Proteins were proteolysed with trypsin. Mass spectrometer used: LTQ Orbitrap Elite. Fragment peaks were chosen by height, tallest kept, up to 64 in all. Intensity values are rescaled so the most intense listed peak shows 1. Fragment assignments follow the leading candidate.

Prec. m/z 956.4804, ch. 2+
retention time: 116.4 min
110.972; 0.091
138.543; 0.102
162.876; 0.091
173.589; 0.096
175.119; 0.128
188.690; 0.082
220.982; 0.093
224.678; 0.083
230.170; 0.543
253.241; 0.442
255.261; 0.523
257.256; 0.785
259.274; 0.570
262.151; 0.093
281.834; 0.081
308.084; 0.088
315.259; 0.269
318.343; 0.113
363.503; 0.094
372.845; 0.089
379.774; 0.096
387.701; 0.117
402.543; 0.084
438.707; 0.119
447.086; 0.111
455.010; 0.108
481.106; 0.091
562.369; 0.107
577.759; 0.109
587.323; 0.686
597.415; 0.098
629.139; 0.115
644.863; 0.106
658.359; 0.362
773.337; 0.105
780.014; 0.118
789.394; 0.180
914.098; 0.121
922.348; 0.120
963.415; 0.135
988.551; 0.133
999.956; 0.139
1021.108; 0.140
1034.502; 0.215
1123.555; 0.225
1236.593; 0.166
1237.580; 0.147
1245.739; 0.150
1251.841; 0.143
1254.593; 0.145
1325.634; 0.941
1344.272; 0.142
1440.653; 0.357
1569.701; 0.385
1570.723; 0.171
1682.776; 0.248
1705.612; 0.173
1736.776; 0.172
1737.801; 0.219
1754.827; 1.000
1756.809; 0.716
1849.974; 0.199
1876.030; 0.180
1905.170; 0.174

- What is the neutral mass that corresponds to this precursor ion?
  Result 1910.946 Da; calc: (m/z − 1.00728) × 2.

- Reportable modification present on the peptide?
  Modified: yes (a TMT 6/10/11-plex tag on the N-terminus).

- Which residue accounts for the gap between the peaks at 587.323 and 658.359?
  It works out to 71.036, which fits alanine (A) (residue mass 71.037).

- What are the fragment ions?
  175.119 y1 +R | 262.151 y2 +S | 1123.555 y11 | 1254.593 y12 +M | 1325.634 y13 +A | 1440.653 y14 +D | 1569.701 y15 +E | 587.323 b3 +(tmt)-LED | 658.359 b4 +A | 789.394 b5 +M | 1034.502 b8 +GTS | 1236.593 b10 +TT | 1237.580 y12-NH3 | 315.259 a1 | 230.170 whole tag

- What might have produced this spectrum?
  #1 (tmt)-LEDAMGTSTTVSEVSR [0.99]

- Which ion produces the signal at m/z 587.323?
  m/z 587.323 is assigned as b3, that is, the first 3 residues (LED), charge 1+.

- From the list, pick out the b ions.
  b3, b4, b5, b8 and b10.

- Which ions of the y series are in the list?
  y1, y2, y11, y12, y13, y14 and y15.

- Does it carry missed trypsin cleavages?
  None were missed.